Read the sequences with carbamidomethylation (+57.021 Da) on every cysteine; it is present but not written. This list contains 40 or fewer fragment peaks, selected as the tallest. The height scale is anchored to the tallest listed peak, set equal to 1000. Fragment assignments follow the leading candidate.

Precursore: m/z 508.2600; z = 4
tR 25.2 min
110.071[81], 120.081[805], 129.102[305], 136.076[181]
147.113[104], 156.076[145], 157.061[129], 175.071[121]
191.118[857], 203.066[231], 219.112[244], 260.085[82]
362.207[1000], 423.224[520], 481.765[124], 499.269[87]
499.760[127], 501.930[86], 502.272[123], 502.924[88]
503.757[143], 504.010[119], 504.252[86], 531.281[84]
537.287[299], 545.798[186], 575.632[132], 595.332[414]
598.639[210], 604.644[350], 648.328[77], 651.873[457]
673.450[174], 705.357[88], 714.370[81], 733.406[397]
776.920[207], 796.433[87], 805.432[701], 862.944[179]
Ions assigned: 147.113 [y1] | 481.765 [y8^2] | 545.798 [y9^2] | 595.332 [y10^2] | 651.873 [y11^2] | 733.406 [y12^2] | 776.920 [y13^2] | 805.432 [y14^2] | 537.287 [y14^3] | 862.944 [y15^2] | 575.632 [y15^3] | 604.644 [y16^3] | 219.112 [b2] | 129.102 [y1-H2O] | 796.433 [y14-H2O^2] | 191.118 [a2] | 503.757 [p-H2O^4] | 504.010 [p-NH3^4] | 175.071 [SD-CO internal] | 203.066 [SD internal] | 110.071 [imm(H)] | 120.081 [imm(F)] | 136.076 [imm(Y)]
Putative peptide: AFSDGSYLVQHQRLHSGK, 99%
Modified residues: none
Intensity explained: 68%
Order not fixed by the main ion series: A1-F2, H11-G17

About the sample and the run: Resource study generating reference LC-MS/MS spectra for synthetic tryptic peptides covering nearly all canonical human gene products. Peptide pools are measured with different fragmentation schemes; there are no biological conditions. The sample: run type: standard. Fragmentation was carried out by HCD. The sample consists of synthetic peptides.